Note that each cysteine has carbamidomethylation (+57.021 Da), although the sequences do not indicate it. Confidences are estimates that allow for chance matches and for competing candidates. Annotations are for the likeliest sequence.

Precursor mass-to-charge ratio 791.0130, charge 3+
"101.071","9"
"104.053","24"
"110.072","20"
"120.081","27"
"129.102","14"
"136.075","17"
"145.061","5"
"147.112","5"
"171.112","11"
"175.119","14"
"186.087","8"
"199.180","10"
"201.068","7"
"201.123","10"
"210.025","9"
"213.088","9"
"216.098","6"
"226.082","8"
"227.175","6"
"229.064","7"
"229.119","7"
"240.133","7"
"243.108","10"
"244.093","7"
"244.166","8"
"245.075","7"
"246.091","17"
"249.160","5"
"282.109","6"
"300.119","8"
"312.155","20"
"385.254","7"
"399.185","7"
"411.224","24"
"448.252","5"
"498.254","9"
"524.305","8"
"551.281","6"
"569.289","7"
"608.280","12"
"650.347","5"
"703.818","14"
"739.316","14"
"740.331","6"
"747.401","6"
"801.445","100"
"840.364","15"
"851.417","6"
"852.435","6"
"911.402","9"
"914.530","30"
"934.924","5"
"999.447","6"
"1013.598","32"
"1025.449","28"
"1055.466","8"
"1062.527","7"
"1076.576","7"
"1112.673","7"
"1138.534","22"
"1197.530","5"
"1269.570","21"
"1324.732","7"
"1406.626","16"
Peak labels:
ion	m/z
immonium Q	101.071
immonium M	104.053
immonium H	110.072
immonium Y	136.075
y1	175.119
b2-NH3	229.064
b2	246.091
y4	448.252
y5	608.280
y12++	703.818
y6	739.316
y7	840.364
y8	911.402
y16++	934.924
y17++	999.447
y9	1025.449
y10	1138.534
y11	1269.570
y12	1406.626
Call: MNQEAEYVHMLNATMCATTR (prob. 99%)
Modifications: only the fixed ones | Formula: C96H155N29O33S4 | Precursor error: -2.2 ppm | Explained intensity: 35% | Bonds covered: 13 of 19 | Protein: serine--tRNA ligase (DPMN_004336, A0A9D4MSH3)
Probable second peptide in the scan: VASPDVVIPTIDTVR, charge 2, m/z 791.45; its peaks: b2 171.112, b6 569.289, y7 801.445, y8 914.530, y9 1013.598

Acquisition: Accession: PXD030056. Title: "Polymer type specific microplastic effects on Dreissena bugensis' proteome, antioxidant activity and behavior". organism=Dreissena rostriformis bugensis. Conditions of this sample: material: digestive gland. The protein sample was treated with trypsin for digestion. The data come from Q Exactive HF-X.